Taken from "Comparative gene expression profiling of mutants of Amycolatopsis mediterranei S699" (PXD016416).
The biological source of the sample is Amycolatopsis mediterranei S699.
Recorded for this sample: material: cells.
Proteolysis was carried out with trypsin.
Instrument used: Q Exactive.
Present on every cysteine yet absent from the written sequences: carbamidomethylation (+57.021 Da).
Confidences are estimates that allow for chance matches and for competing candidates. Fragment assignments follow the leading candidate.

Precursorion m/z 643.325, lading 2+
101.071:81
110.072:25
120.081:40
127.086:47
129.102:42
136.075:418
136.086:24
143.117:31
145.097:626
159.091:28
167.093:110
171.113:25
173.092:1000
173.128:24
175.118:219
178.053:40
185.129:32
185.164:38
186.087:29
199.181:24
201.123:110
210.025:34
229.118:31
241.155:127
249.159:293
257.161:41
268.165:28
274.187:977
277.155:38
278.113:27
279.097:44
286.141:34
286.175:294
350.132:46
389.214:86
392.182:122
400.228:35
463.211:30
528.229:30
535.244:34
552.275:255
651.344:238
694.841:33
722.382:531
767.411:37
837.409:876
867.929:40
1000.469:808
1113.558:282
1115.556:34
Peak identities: b2 (173.092), y2 (274.187), y7 (837.409), y8 (1000.469), a2 (145.097), y6 (722.382), imm. Y (136.075), b3 (286.175), int. LY-CO (249.159), y9 (1113.558), y4 (552.275), y5 (651.344), y1 (175.118), int. LYD (392.182), y3 (389.214), int. YDA (350.132), int. YD (279.097), y2-NH3 (257.161), int. LY (277.155), int. DAV (286.141), y4-NH3 (535.244), int. AL (185.129), int. AV-CO (143.117), b3-H2O (268.165), int. AV (171.113)
Candidates, best first:
  TALYDAVYDVR, probability 99%
Mods: none
Elemental formula: C58H88N14O19
Theoretical neutral mass: 1284.6350 Da
Intensity explained: 87%